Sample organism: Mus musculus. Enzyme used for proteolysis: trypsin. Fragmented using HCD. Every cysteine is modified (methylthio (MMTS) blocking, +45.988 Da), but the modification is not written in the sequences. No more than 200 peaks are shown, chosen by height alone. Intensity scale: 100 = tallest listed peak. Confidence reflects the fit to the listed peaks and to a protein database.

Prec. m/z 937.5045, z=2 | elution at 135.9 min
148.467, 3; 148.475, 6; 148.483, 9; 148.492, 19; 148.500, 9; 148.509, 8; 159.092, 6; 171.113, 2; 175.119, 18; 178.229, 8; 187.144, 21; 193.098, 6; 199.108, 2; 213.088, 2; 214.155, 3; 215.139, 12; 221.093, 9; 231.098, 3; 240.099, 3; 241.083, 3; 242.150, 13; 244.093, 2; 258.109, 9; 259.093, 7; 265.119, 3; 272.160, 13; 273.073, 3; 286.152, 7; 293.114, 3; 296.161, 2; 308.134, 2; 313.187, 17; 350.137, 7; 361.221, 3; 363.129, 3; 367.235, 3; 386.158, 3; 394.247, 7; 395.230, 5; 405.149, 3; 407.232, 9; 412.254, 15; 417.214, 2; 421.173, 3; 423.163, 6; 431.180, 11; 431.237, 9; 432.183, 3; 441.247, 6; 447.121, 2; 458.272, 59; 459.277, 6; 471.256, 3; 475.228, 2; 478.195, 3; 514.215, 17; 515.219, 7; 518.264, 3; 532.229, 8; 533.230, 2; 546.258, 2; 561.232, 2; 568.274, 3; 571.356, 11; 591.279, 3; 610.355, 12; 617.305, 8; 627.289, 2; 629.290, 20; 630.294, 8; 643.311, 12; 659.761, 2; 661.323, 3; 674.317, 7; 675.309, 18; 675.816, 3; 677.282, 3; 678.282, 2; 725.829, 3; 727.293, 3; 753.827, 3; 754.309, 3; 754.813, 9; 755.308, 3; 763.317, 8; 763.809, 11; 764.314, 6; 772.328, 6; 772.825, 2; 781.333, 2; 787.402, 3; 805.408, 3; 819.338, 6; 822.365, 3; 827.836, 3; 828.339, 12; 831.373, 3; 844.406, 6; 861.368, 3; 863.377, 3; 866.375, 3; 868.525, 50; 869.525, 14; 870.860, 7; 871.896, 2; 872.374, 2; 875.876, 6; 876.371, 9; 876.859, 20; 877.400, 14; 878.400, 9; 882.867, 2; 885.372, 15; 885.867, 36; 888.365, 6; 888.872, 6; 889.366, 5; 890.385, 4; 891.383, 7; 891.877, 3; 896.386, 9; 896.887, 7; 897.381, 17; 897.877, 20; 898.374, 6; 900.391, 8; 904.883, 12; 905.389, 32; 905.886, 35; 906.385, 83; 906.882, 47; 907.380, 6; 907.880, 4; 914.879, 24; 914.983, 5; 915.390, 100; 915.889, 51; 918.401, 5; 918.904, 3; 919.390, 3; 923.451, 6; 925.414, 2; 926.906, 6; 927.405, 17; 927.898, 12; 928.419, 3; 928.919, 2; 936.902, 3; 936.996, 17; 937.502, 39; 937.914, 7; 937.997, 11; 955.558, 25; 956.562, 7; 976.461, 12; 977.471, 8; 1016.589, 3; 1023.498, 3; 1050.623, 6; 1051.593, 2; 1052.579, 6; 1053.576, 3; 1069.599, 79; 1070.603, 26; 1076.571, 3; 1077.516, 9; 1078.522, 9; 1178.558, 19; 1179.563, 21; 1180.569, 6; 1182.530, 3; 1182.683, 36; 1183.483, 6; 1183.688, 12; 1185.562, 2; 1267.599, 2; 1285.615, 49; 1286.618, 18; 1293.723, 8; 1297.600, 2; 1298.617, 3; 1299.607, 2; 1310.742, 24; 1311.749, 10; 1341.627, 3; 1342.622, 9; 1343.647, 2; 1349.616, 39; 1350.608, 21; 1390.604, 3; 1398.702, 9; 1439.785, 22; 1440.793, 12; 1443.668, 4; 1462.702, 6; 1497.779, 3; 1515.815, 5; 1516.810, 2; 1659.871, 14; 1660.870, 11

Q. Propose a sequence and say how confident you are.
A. TIGYEQINSPSLLPSVR
Confidence: very strong, 99%

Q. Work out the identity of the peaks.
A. y1 (175.12) | a2 (187.14) | b2 (215.14) | b3 (272.16) | internal GYE (350.14) | y3 (361.22) | b4-H2O (417.21) | internal YEQ (421.17) | y4-NH3 (441.25) | y4 (458.27) | y4 M+1 (459.28) | internal GYEQ (478.20) | b5-H2O (546.26) | y5 (571.36) | b6-H2O (674.32) | b7-H2O (787.40) | b7 (805.41) | y8 (868.53) | y8 M+1 (869.53) | prec++ (937.50) | prec++ M+1 (938.00) | y9 (955.56) | y9 M+1 (956.56) | y10-H2O (1051.59) | y10-NH3 (1052.58) | y10-NH3 M+1 (1053.58) | y10 (1069.60) | y10 M+1 (1070.60) | y11 (1182.68) | y11 M+1 (1183.69) | y12-NH3 (1293.72) | y12 (1310.74) | y12 M+1 (1311.75) | y13 (1439.79) | y13 M+1 (1440.79) | y15 (1659.87) | y15 M+1 (1660.87)